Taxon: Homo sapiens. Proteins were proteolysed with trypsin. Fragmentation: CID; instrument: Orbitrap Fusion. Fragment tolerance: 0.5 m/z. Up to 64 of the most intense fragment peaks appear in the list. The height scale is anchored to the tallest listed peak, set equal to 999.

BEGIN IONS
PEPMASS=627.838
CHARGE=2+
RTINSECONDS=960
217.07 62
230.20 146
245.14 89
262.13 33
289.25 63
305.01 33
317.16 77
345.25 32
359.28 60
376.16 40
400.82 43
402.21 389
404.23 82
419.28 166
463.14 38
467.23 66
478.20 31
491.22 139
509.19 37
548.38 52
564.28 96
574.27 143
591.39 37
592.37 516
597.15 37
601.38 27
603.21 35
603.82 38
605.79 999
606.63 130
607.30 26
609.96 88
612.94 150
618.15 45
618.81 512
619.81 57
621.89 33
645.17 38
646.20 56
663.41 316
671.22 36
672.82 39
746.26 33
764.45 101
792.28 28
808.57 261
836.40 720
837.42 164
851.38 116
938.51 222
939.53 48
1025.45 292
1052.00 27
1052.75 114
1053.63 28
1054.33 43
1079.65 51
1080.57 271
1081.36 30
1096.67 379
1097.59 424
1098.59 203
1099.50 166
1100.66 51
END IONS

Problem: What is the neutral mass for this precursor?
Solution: 1253.661 Da, i.e. (m/z − 1.00728) × 2.

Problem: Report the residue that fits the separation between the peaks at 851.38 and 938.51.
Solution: Gap: 87.13 | Match: serine (S) | Residue mass: 87.03

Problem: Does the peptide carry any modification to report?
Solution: Yes, it carries a TMT 6/10/11-plex tag on the N-terminus.

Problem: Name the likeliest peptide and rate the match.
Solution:
1. [TMT6plex]-SSSTPFPFR [firm]

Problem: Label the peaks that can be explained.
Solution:
289.25 → a1
317.16 → b1
402.21 → y3-NH3
404.23 → b2
419.28 → y3
491.22 → b3
574.27 → b4-H2O
592.37 → b4
618.81 → parent-H2O++
663.41 → y5
764.45 → y6
836.40 → b6
837.42 → b6 isotope
851.38 → y7
938.51 → y8
939.53 → y8 isotope
1080.57 → b8

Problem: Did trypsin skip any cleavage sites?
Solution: Missed sites: 0.

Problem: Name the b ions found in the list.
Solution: b1, b2, b3, b4, b6 and b8.

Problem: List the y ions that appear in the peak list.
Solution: y3, y5, y6, y7 and y8.

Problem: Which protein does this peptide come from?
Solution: ATPase PAAT (PAAT, Q9H8K7), residues 252 to 260.